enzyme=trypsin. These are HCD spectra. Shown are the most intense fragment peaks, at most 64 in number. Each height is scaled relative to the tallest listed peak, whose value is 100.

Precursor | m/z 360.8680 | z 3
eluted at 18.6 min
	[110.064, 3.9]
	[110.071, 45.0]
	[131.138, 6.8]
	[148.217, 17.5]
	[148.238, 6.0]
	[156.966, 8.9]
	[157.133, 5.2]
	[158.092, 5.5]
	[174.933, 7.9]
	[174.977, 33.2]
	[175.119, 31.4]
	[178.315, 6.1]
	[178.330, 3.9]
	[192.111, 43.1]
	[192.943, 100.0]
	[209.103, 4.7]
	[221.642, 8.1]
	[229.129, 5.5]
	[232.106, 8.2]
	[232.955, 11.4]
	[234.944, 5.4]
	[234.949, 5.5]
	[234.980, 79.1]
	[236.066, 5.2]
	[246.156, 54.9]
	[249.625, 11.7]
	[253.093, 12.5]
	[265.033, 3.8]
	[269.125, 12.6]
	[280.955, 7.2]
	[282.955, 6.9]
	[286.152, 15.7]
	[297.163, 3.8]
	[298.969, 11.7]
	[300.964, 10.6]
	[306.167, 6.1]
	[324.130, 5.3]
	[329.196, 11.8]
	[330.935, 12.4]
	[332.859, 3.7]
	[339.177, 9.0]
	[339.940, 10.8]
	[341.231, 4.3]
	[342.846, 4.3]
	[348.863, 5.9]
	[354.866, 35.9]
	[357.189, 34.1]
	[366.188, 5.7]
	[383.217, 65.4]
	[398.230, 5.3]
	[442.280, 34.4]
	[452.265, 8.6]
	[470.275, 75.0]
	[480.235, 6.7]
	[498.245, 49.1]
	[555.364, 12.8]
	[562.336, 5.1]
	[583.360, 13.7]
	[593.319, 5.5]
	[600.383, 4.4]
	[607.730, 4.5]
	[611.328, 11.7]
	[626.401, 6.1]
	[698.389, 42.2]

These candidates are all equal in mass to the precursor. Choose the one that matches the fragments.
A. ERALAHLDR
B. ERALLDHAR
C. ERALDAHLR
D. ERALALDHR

Answer: B
b and y ion matches: 7 for A, 14 for B, 7 for C and 7 for D.

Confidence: secure
Annotated peaks: Imm-H (110.071), y1-17 (158.092), y1 (175.119), y3(2+) (192.111), int(HA) (209.103), y2-17 (229.129), y2 (246.156), y4(2+) (249.625), int(DH) (253.093), b2-17 (269.125), b2 (286.152), y5-18(2+) (297.163), y5(2+) (306.167), int(DHA) (324.130), a3 (329.196), b3-18 (339.177), int(RAL) (341.231), p-18(3+) (354.866), b3 (357.189), y3-17 (366.188), y3 (383.217), y7(2+) (398.230), a4 (442.280), b4-18 (452.265), b4 (470.275), y4-18 (480.235), y4 (498.245), a5 (555.364), b5 (583.360), y5-18 (593.319), y5 (611.328), b6 (698.389)